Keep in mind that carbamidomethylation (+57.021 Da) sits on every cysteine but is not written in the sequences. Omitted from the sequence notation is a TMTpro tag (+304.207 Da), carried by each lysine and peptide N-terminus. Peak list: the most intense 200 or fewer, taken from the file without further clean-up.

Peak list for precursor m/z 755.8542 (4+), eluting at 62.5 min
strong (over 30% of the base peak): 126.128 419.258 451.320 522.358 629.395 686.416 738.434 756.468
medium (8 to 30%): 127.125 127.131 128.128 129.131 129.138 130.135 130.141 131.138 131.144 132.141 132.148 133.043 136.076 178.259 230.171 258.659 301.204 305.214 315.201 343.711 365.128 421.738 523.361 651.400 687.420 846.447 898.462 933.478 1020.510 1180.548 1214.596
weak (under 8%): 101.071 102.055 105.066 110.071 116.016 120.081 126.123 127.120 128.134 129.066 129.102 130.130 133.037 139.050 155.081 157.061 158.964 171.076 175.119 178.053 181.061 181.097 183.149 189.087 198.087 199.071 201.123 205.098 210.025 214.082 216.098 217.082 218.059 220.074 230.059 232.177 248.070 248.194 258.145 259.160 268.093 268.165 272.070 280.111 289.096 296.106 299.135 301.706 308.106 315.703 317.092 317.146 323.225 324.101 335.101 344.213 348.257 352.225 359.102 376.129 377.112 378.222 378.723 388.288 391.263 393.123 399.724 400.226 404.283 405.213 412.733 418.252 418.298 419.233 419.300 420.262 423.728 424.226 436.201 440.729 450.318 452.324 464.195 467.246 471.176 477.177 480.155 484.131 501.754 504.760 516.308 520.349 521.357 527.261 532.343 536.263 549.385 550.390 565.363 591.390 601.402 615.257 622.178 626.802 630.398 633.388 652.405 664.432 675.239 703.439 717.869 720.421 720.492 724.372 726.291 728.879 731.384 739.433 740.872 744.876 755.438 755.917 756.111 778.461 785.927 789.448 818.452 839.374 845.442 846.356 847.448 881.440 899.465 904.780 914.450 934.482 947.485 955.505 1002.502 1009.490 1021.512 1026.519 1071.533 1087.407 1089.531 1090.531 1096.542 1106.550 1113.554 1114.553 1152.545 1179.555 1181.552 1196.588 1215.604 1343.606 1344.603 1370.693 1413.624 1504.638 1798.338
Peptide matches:
1) NPLGCSSCYCFGVTSQCSEAK (high, 99%)
Modified residues: only the fixed ones
Elemental formula: C113[13C]14H200N30[15N]4O42S4
Theoretical neutral mass: 3019.3793 Da
Intensity explained: 72%
Bonds covered: 18 of 20
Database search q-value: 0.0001
Measured neutral mass: 3019.388 Da
Order taken from the database: C10-F11, G12-V13
Fragment matches: 419.258 b1, 451.320 y1, 522.358 y2, 629.395 b3, 738.434 y4, 126.128 reporter ion, 686.416 b4, 129.131 reporter ion, 130.135 reporter ion, 133.043 C(cam) immonium, 898.462 y5, 651.400 y3, 128.128 reporter ion, 129.138 reporter ion, 130.141 reporter ion, 127.125 reporter ion, 136.076 Y immonium, 846.447 b5, 131.144 reporter ion, 131.138 reporter ion, 132.148 reporter ion, 127.131 reporter ion, 132.141 reporter ion, 365.128 internal-CFG, 1020.510 b7, 933.478 b6, 523.361 y2 iso1, 1214.596 y8, 305.214 cleaved tag, 1180.548 b8, 687.420 b4 iso1, 120.081 F immonium, 420.262 b1 iso1, 324.101 internal-CY, 248.070 internal-CS, 1113.554 y7, 601.402 a3, 899.465 y5 iso1, 516.308 b2, 739.433 y4 iso1, 216.098 internal-SQ, 1002.502 b7-H2O, 633.388 y3-H2O, 630.398 b3 iso1, 847.448 b5 iso1, 1343.606 b9, 280.111 internal-CF-CO, 452.324 y1 iso1, 308.106 internal-CF, 171.076 internal-TS-H2O, 377.112 internal-CSE, 217.082 internal-SE, 484.131 internal-CYC, 652.405 y3 iso1, 296.106 internal-CY-CO, 359.102 internal-CSE-H2O, 1026.519 y6, 934.482 b6 iso1, 818.452 a5, 220.074 internal-CS-CO, 391.263 a1, 189.087 internal-TS, 720.421 y4-H2O, 464.195 internal-CFGV, 1215.604 y8 iso1, 199.071 internal-SE-H2O, 1021.512 b7 iso1, 1009.490 y6-NH3, 504.760 y6-H2O²⁺, 101.071 Q immonium, 317.146 internal-TSQ, 201.123 internal-VT, 258.145 internal-GVT, 102.055 E immonium, 1152.545 a8, 1181.552 b8 iso1, 317.092 internal-CSS-H2O, 218.059 internal-GC, 128.134 reporter ion, 198.087 internal-SQ-H2O, 335.101 internal-CSS, 1344.603 b9 iso1, 376.129 internal-SQC, 289.096 internal-QC, 1114.553 y7 iso1, 230.059 internal-CS-H2O, 1196.588 y8-H2O, 1370.693 y10, 299.135 internal-TSQ-H2O, 126.123 reporter ion, 405.213 internal-FGVT, 881.440 y5-NH3, 440.729 y5-H2O²⁺, 477.177 internal-TSQC, 205.098 internal-FG, 127.120 reporter ion, 130.130 reporter ion, 268.165 internal-PLG

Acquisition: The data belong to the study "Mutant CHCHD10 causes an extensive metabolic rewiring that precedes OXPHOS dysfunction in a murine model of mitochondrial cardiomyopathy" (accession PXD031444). The specimen is from Mus musculus. Conditions of this sample: material: heart. Protein digestion was performed with trypsin. Fragmentation by HCD; spectra measured on Orbitrap Fusion Lumos.